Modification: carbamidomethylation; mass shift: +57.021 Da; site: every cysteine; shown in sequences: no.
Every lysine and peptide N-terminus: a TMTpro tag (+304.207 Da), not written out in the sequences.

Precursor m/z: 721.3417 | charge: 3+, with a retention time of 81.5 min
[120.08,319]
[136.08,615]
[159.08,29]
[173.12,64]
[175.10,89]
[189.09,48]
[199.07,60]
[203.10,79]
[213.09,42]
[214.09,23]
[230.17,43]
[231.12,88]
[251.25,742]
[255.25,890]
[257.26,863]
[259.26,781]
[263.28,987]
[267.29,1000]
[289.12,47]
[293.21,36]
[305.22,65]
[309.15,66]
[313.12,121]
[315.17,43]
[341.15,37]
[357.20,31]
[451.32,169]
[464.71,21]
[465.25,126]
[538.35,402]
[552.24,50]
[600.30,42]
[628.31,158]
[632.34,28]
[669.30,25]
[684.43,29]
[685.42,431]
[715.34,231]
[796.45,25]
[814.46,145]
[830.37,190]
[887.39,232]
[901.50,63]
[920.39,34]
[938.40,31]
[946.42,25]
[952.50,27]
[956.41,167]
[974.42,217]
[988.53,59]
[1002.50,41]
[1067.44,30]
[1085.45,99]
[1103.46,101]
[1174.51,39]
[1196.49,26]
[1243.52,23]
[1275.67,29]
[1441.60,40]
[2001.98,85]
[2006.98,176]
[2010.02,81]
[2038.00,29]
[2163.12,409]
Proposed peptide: CYSDGSEASSEFSK
Chance of being right: 0.99
Chemical formula: C79[13C]14H142N18[15N]4O34S
Monoisotopic mass: 2161.0131 Da
Precursor error: -4.5 ppm
Share of listed intensity explained: 34%
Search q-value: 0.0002
Protein: Oxysterol-binding protein (Osbpl3, A0A8C2MEM6)
Protein positions: 317-330
Measured neutral mass: 2161.003 Da
Residues the ladder does not order: none
Peaks accounted for: [(120.08, "immonium F"), (136.08, "immonium Y"), (451.32, "y1"), (465.25, "b1"), (538.35, "y2"), (628.31, "b2"), (685.42, "y3"), (715.34, "b3"), (796.45, "y4-H2O"), (814.46, "y4"), (830.37, "b4"), (887.39, "b5"), (901.50, "y5"), (946.42, "a6"), (956.41, "b6-H2O"), (974.42, "b6"), (988.53, "y6"), (1085.45, "b7-H2O"), (1103.46, "b7"), (1174.51, "b8"), (1243.52, "b9-H2O")]

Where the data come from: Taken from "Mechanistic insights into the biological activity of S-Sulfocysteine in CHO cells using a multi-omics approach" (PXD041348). Taxonomy: Cricetulus griseus. Conditions of this sample: run type: fraction series; strain: CHO-K1 GS; material: cells; extract: tryptic peptides, high pH reversed-phase fraction; fraction: fraction 2. Proteolysis: trypsin. Data were collected on timsTOF Pro.